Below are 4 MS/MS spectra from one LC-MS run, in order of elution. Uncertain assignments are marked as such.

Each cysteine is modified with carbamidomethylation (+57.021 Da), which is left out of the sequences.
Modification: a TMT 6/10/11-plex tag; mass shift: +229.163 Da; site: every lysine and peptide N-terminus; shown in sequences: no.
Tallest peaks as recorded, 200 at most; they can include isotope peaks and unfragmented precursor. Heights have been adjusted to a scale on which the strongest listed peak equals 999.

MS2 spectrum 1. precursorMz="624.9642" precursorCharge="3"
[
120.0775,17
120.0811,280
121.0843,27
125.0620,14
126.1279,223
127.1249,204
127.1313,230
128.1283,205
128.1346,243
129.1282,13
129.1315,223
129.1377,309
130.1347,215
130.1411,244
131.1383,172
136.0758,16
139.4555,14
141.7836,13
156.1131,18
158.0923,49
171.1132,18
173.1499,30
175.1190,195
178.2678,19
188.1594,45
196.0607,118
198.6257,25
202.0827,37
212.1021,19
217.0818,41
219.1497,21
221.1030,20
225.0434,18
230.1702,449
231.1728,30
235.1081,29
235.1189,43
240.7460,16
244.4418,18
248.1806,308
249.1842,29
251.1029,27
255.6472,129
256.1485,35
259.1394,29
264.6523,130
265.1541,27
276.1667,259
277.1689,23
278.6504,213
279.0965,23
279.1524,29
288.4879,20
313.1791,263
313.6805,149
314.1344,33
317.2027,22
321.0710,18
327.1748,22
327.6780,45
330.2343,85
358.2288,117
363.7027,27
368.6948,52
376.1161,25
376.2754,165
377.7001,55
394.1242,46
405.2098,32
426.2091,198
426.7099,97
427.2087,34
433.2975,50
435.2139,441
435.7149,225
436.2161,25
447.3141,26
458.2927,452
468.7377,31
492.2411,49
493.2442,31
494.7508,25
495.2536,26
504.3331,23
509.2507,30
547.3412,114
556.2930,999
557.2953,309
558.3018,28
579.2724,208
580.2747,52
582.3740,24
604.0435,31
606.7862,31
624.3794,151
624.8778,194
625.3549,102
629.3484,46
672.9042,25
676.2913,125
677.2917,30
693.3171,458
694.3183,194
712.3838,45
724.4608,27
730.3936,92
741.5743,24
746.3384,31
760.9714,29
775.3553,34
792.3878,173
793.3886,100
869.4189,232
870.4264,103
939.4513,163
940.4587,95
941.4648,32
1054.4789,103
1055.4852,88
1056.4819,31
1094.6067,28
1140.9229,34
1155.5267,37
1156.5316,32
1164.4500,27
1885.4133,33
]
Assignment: QM[Oxidation]DPTDFVNSSETR selected as M+1 (confidence 0.85); alternatively QMDP[Oxidation]TDFVNSSETR selected as M+1 (confidence 0.05)
Neutral mass: 1871.871 Da (M+1 peak)
Annotation (first sequence): imm. F = 120.0811, imm. F isotope = 121.0843, reporter = 126.1279, reporter = 127.1249, reporter = 127.1313, reporter = 128.1283, reporter = 128.1346, reporter = 129.1282, reporter = 129.1315, reporter = 129.1377, reporter = 130.1347, reporter = 130.1411, reporter = 131.1383, y1-NH3+ = 158.0923, y1+ = 175.1190, whole tag = 230.1702, whole tag isotope = 231.1728, y2-NH3+ = 259.1394, y2+ = 276.1667, y2+ isotope = 277.1689, internal-DPT = 314.1344, a1+ = 330.2343, b1+ = 358.2288, y3+ = 405.2098, y4+ = 492.2411, y4+ isotope = 493.2442, b3-CH4SO+ = 556.2930, b3-CH4SO+ isotope = 557.2953, b3-CH4SO+ 2nd isotope = 558.3018, y5+ = 579.2724, y5+ isotope = 580.2747, y6-NH3+ = 676.2913, y6-NH3+ isotope = 677.2917, y6+ = 693.3171, y6+ isotope = 694.3183, y7-NH3+ = 775.3553, y7+ = 792.3878, y7+ isotope = 793.3886, b6-CH4SO+ = 869.4189, b6-CH4SO+ isotope = 870.4264, y8+ = 939.4513, y8+ isotope = 940.4587, y8+ 2nd isotope = 941.4648, y9+ = 1054.4789, y9+ isotope = 1055.4852, y9+ 2nd isotope = 1056.4819, y10+ = 1155.5267, y10+ isotope = 1156.5316

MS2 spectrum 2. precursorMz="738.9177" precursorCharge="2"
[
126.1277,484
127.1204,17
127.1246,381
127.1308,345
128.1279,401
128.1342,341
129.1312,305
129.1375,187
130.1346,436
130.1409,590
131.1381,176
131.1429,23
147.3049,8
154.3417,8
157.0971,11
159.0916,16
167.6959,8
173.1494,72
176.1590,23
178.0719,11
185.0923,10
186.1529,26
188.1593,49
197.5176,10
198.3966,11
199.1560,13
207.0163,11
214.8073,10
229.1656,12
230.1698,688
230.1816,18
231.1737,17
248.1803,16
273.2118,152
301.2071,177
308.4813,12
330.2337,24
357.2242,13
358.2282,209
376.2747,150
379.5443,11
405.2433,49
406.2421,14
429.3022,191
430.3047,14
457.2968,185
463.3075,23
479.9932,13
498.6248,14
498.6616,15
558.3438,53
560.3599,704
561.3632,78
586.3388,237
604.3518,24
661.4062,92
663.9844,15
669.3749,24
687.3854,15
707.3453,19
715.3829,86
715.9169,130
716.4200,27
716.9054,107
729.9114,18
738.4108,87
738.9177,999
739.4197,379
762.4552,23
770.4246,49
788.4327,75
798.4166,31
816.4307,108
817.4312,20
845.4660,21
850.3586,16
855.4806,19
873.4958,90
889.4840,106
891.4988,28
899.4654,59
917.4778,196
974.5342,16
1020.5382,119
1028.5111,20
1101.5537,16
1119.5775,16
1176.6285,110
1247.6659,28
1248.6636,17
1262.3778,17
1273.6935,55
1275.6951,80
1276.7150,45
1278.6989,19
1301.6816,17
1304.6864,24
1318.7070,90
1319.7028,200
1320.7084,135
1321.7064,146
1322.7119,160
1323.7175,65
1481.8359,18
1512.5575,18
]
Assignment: AGVET[Formyl]TTPSK (confidence 0.55); alternatively AGVETT[Formyl]TPSK (confidence 0.35)
Neutral mass: 1475.821 Da
Annotation (first sequence): reporter = 126.1277, reporter = 127.1204, reporter = 127.1246, reporter = 127.1308, reporter = 128.1279, reporter = 128.1342, reporter = 129.1312, reporter = 129.1375, reporter = 130.1346, reporter = 130.1409, reporter = 131.1381, reporter = 131.1429, internal-GV = 157.0971, internal-PS = 185.0923, whole tag = 230.1698, whole tag isotope = 231.1737, a1+ = 273.2118, b1+ = 301.2071, a2+ = 330.2337, b2+ = 358.2282, y1+ = 376.2747, a3+ = 429.3022, a3+ isotope = 430.3047, b3+ = 457.2968, y2+ = 463.3075, a4+ = 558.3438, y3+ = 560.3599, y3+ isotope = 561.3632, b4+ = 586.3388, y4+ = 661.4062, a5+ = 687.3854, b5+ = 715.3829, precursor-H2O++ = 729.9114, precursor++ = 738.9177, precursor++ isotope = 739.4197, y5+ = 762.4552, a6+ = 788.4327, b6-H2O+ = 798.4166, b6+ = 816.4307, b6+ isotope = 817.4312, a7+ = 889.4840, y6+ = 891.4988, b7-H2O+ = 899.4654, b7+ = 917.4778, y7+ = 1020.5382, b9+ = 1101.5537, y9+ = 1176.6285

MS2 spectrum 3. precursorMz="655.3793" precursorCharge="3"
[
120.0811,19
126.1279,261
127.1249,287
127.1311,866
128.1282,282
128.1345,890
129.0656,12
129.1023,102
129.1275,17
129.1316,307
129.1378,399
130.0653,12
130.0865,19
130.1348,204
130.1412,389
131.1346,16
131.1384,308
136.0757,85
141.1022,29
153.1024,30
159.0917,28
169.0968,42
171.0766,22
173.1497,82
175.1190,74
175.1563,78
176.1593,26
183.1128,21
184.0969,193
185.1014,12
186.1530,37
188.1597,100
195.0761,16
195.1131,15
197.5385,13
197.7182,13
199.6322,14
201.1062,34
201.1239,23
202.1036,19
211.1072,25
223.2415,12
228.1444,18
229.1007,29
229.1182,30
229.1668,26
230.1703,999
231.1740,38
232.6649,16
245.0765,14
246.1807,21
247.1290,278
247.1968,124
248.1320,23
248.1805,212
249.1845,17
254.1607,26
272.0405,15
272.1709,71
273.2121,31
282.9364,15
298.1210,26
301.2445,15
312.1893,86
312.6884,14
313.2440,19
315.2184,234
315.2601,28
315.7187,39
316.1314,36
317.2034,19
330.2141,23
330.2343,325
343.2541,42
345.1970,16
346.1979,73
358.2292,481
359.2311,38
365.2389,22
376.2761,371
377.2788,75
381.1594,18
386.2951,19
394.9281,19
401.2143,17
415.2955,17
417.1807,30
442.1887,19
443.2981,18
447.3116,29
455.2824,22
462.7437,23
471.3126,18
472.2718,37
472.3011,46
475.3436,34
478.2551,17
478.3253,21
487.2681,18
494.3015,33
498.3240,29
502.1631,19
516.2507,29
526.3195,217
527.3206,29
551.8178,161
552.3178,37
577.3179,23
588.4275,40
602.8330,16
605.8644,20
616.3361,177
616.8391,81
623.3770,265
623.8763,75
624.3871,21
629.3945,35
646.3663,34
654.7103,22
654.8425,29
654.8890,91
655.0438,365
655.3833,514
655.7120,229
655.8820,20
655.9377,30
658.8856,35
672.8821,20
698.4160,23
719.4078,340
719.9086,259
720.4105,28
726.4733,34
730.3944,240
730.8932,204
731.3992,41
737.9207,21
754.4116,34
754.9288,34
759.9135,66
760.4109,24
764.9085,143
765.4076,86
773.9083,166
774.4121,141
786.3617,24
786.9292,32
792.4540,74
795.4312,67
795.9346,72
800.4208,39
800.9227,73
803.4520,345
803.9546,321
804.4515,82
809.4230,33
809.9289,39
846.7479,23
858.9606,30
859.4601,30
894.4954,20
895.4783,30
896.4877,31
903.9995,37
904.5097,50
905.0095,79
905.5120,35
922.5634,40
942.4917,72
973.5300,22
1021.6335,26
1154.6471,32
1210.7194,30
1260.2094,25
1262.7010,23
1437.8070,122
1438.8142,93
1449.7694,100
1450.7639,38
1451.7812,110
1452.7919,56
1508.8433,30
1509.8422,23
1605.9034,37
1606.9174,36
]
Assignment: QPAPMSTVLYNRK selected as M+1 (confidence 0.99)
Neutral mass: 1963.116 Da (M+1 peak)
Annotation: reporter = 126.1279, reporter = 127.1249, reporter = 127.1311, reporter = 128.1282, reporter = 128.1345, reporter = 129.1275, reporter = 129.1316, reporter = 129.1378, reporter = 130.1348, reporter = 130.1412, reporter = 131.1346, reporter = 131.1384, imm. Y = 136.0757, whole tag = 230.1703, whole tag isotope = 231.1740, internal-PMS-H2O = 298.1210, internal-PMS = 316.1314, a1+ = 330.2343, b1+ = 358.2292, b1+ isotope = 359.2311, y1+ = 376.2761, y1+ isotope = 377.2788, internal-PMST = 417.1807, b2+ = 455.2824, a3+ = 498.3240, internal-PMSTV = 516.2507, b3+ = 526.3195, b3+ isotope = 527.3206, b4+ = 623.3770, y3-NH3+ = 629.3945, precursor+++ = 655.0438, precursor+++ isotope = 655.3833, precursor+++ 2nd isotope = 655.7120, y10++ = 719.4078, y10++ isotope = 719.9086, y10++ 2nd isotope = 720.4105, b5+ = 754.4116, y11++ = 754.9288, y4-NH3+ = 792.4540, y12++ = 803.4520, y12++ isotope = 803.9546, y12++ 2nd isotope = 804.4515, y5+ = 922.5634, b7+ = 942.4917, y6+ = 1021.6335, b9+ = 1154.6471, y10+ = 1437.8070, y10+ isotope = 1438.8142, y11+ = 1508.8433, y11+ isotope = 1509.8422, y12+ = 1605.9034, y12+ isotope = 1606.9174

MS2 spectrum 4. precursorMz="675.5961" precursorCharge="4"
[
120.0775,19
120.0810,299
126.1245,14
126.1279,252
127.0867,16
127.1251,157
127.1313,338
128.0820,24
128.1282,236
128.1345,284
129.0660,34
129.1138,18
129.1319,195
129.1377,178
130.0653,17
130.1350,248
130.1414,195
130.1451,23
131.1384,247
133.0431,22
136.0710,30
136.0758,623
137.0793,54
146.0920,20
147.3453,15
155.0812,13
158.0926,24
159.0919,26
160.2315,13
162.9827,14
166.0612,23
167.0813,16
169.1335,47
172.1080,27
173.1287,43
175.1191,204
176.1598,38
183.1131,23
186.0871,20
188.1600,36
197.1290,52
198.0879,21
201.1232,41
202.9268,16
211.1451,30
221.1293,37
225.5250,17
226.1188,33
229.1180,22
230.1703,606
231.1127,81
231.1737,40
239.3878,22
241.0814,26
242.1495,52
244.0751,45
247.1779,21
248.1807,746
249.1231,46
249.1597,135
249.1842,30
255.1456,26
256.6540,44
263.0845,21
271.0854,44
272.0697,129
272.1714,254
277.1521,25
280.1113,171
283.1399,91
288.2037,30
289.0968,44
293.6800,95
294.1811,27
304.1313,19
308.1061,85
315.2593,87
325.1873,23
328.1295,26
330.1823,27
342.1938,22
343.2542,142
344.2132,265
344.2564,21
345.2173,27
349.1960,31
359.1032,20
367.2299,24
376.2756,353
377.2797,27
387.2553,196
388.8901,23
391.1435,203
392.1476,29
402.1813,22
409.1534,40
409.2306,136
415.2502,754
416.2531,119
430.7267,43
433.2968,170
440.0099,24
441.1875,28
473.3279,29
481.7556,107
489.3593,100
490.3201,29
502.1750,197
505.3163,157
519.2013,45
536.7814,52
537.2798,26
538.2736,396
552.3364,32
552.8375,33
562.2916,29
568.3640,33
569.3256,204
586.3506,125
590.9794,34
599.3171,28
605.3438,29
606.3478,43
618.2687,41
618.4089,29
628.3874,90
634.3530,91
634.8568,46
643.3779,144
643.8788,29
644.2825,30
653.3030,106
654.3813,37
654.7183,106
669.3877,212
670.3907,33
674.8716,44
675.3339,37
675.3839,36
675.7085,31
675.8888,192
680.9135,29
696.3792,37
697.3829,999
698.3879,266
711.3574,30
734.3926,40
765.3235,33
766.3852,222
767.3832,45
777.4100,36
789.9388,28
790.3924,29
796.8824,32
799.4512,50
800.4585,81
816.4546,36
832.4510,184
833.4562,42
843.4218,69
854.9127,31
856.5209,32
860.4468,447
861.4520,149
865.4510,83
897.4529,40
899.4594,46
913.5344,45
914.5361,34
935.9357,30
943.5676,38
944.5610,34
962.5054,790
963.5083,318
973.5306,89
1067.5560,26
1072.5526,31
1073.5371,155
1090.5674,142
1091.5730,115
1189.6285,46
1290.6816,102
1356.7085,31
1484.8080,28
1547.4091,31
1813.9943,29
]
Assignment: NAPGQYIQCFTVQPVLDEHPR selected as M+1 (confidence 0.99)
Neutral mass: 2698.355 Da (M+1 peak)
Annotation: imm. F = 120.0810, reporter = 126.1245, reporter = 126.1279, internal-PG-CO = 127.0867, reporter = 127.1251, reporter = 127.1313, reporter = 128.1282, reporter = 128.1345, imm. R = 129.1138, reporter = 129.1319, reporter = 129.1377, reporter = 130.1350, reporter = 130.1414, reporter = 130.1451, reporter = 131.1384, imm. C(cam) = 133.0431, imm. Y = 136.0758, imm. Y isotope = 137.0793, internal-PG = 155.0812, y1-NH3+ = 158.0926, internal-PV-CO = 169.1335, internal-TV-CO = 173.1287, y1+ = 175.1191, internal-TV-H2O = 183.1131, internal-GQ = 186.0871, internal-PV = 197.1290, internal-TV = 201.1232, internal-FT-CO = 221.1293, internal-QP = 226.1188, internal-LD = 229.1180, whole tag = 230.1703, internal-FT-H2O = 231.1127, whole tag isotope = 231.1737, internal-IQ = 242.1495, internal-FT = 249.1231, internal-YI-CO = 249.1597, y2-NH3+ = 255.1456, y2+ = 272.1714, internal-YI = 277.1521, internal-CF-CO = 280.1113, internal-PGQ = 283.1399, internal-QC = 289.0968, internal-CF = 308.1061, internal-VQP = 325.1873, b1+ = 344.2132, b1+ isotope = 345.2173, a2+ = 387.2553, internal-CFT-H2O = 391.1435, internal-CFT-H2O isotope = 392.1476, internal-IQC = 402.1813, internal-CFT = 409.1534, y3+ = 409.2306, b2+ = 415.2502, b2+ isotope = 416.2531, y8++ = 481.7556, y9-H2O++ = 536.7814, y9-H2O++ isotope = 537.2798, y4+ = 538.2736, b4+ = 569.3256, y5+ = 653.3030, a5+ = 669.3877, a5+ isotope = 670.3907, b5+ = 697.3829, b5+ isotope = 698.3879, y6+ = 766.3852, y6+ isotope = 767.3832, y13-H2O++ = 790.3924, a6+ = 832.4510, a6+ isotope = 833.4562, b6-NH3+ = 843.4218, y14-NH3++ = 854.9127, b6+ = 860.4468, b6+ isotope = 861.4520, y7+ = 865.4510, y8+ = 962.5054, y8+ isotope = 963.5083, b7+ = 973.5306, y9-H2O+ = 1072.5526, y9-NH3+ = 1073.5371, y9+ = 1090.5674, y9+ isotope = 1091.5730, y10+ = 1189.6285, y11+ = 1290.6816

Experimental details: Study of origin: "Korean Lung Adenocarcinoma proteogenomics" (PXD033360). Species sampled: Homo sapiens. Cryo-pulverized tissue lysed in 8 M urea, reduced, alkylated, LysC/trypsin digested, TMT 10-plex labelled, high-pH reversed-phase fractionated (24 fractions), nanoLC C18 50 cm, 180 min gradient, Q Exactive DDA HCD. Protein cleavage by trypsin. Instrument: Q Exactive (fragmentation by HCD).